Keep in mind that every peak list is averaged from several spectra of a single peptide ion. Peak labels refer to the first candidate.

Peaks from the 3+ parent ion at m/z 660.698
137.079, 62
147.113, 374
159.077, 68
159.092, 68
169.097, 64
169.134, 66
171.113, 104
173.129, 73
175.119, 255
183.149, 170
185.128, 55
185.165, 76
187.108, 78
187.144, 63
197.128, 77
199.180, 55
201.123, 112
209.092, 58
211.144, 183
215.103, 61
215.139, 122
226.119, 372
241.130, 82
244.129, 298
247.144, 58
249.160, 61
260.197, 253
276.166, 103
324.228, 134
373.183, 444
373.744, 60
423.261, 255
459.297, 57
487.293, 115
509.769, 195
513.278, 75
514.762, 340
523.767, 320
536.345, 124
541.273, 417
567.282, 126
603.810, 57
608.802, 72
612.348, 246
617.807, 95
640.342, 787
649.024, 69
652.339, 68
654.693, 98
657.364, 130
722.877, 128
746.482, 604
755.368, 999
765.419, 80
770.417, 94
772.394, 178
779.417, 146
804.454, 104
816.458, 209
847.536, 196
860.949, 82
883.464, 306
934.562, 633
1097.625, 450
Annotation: y1 +K at 147.113; y2 +L at 260.197; y3 +Y at 423.261; y4 +L at 536.345; y6 +PL at 746.482; y6²⁺ at 373.744; y7 +T at 847.536; y8 +S at 934.562; y9 +Y at 1097.625; y14²⁺ at 804.454; b3 +TRD at 373.183; b5 +PA at 541.273; b6 +V at 640.342; b7 +D at 755.368; b8 +K at 883.464; b9²⁺ +Y at 523.767; b10²⁺ +S at 567.282; b11²⁺ +T at 617.807; b13²⁺ +PL at 722.877; b14²⁺ +L at 779.417; b15²⁺ +Y at 860.949; b2-NH3 at 241.130; b9-H2O²⁺ at 514.762; b11-H2O²⁺ at 608.802; b14-H2O²⁺ at 770.417; a5 at 513.278; a6 at 612.348; precursor-H2O³⁺ at 654.693; int. PA at 169.097; int. AV at 171.113; int. PL-CO at 183.149; int. VD-CO at 187.108; int. PL at 211.144; int. VD at 215.103; int. DK at 244.129; int. PLL at 324.228; int. PLLY at 487.293
Possible sequences:
  TRDPAVDKYSTPLLYLK, 0.99
PTMs: none
Theoretical neutral mass: 1979.0728 Da
Intensity explained: 76%
Backbone bonds with an ion: 12 of 16
Source protein: Serine acetyltransferase (cysE, P0A9D4)
Protein's organism: Escherichia coli
Order taken from the database: T1-D3, P4-A5, P12-L13

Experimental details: The biological material was derived from Escherichia coli. Fragmentation by HCD.